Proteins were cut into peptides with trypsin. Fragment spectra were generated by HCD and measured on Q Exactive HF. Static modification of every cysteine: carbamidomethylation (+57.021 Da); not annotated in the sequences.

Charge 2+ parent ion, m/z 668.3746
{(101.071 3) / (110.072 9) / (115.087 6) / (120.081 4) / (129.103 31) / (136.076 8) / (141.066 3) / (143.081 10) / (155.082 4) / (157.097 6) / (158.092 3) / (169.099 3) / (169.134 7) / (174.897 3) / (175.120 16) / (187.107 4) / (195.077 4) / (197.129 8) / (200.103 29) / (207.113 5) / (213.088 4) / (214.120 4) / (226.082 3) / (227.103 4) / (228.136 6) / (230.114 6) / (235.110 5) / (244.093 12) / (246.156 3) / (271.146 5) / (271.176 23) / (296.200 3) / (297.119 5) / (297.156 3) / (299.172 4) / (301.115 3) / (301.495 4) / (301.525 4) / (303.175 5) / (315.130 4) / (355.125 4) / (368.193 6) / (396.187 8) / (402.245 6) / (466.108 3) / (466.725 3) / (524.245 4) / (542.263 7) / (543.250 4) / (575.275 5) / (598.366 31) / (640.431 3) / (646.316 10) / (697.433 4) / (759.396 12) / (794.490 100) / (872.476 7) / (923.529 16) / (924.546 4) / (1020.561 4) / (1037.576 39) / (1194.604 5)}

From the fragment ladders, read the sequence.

The precursor appears at m/z 668.3746 with charge 2+; its neutral mass is 1334.735 Da.

y ladder from the C-terminus, baseline water + proton = 19.018:
y1 175.120: +156.102 = R
y2 246.156: +71.036 = A
y3 303.175: +57.019 = G
y4 402.245: +99.070 = V
y6 598.366: +196.121 = possibly P + V (order not shown)
y7 697.433: +99.067 = V
y8 794.490: +97.057 = P
y9 923.529: +129.039 = E
y10 1037.576: +114.047 = N
Last y ion to whole peptide (MH+): 298.17 = an open gap

In the b series, reading runs from the N-terminus and begins at a proton (1.007):
b2 143.081: +142.074 = tentatively A + A
b3 200.103: +57.022 = G
b4 299.172: +99.069 = V
b6 542.263: +243.091 = possibly D + Q, or E + N, or G + W (order not shown)

Result: [142.074 Da]GVNEPV[196.121 Da]VGAR, incomplete where a mass is shown.

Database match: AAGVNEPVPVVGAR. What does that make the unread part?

142.074: AA, 142.074 by calculation
196.121: PV, 196.121 by calculation
Its calculated mass is 1334.731 Da, and the precursor gives 1334.735.

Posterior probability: 99%
Peak labels: 794.49 y8, 1037.58 y10, 598.37 y6, 129.10 int GV-CO, 200.10 b3, 271.18 a4, 923.53 y9, 175.12 y1, 244.09 int NE, 143.08 b2, 197.13 int PV, 396.19 b5-NH3, 169.13 int PV-CO, 542.26 b6, 402.25 y4, 157.10 int GV, 228.14 int AGV, 115.09 a2, 303.18 y3, 299.17 b4, 214.12 int VN, 1020.56 y10-NH3, 227.10 int EP, 524.25 b6-H2O, 697.43 y7, 246.16 y2, 226.08 int NE-H2O, 158.09 y1-NH3